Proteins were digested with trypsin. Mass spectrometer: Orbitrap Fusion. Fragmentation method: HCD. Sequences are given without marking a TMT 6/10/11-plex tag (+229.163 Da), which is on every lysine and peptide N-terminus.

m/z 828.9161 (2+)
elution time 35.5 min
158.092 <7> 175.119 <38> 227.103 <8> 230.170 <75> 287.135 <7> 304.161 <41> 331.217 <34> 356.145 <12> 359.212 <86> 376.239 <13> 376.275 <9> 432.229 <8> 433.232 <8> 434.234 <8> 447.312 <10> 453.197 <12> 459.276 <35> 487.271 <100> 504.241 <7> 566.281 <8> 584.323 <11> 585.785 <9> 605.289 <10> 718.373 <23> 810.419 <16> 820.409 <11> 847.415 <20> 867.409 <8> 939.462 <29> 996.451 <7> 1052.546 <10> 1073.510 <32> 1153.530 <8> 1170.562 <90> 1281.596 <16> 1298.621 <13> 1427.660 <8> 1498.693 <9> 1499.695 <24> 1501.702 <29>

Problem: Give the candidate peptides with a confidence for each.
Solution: EQPPEELTAEER - confident, 99%

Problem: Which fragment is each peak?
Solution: y1-NH3 at 158.092, y1 at 175.119, internal PE at 227.103, cleaved tag at 230.170, y2-NH3 at 287.135, y2 at 304.161, a1 at 331.217, internal PEE at 356.145, b1 at 359.212, internal PPEE at 453.197, a2 at 459.276, b2 at 487.271, y4 at 504.241, internal PPEEL at 566.281, b3 at 584.323, y10++ at 585.785, y5 at 605.289, y6 at 718.373, b5 at 810.419, precursor-NH3++ at 820.409, y7 at 847.415, b6 at 939.462, b7 at 1052.546, y9 at 1073.510, y10-NH3 at 1153.530, y10 at 1170.562, y11-NH3 at 1281.596, y11 at 1298.621

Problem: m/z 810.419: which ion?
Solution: The ion at m/z 810.419 is b5, corresponding to the first 5 residues (EQPPE), charge 1+.

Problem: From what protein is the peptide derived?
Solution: dual-specificity kinase (Doa, Q86B72), residues 466 to 477.

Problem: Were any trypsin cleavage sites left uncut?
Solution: None.